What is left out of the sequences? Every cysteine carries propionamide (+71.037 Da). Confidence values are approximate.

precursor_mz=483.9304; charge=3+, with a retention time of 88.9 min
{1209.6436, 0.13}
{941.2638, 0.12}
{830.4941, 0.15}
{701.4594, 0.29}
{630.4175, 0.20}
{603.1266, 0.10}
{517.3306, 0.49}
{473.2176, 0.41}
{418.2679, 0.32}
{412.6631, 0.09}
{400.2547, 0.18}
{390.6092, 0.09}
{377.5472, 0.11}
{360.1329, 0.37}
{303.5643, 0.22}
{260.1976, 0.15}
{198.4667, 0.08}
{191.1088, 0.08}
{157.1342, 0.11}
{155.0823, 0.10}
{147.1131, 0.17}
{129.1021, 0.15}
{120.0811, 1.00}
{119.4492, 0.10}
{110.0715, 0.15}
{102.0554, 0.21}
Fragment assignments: y1 147.1131, y2 260.1976, y4 418.2679, y5 517.3306, y6 630.4175, y7 701.4594, y8 830.4941, b3 360.1329, b4 473.2176, y1-18 129.1021, y4-18 400.2547, imm(E) 102.0554, imm(F) 120.0811
Putative peptide: CANLFEALVGTLK
Confidence: 99%
Chemical formula: C65H108N16O19S
Intensity explained: 73%
Cleavages seen: 9 of 12
Order taken from the database: C1-N3, G10-T11

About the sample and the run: The specimen is from Bos taurus. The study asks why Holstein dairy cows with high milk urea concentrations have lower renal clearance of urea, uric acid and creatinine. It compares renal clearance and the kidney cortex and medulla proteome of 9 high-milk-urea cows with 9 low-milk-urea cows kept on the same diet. Sample conditions: strain: German Holstein; material: kidney cortex and medulla; medium: total mixed ration, 15% crude protein. Digestion was done with trypsin. Instrument = Q Exactive HF.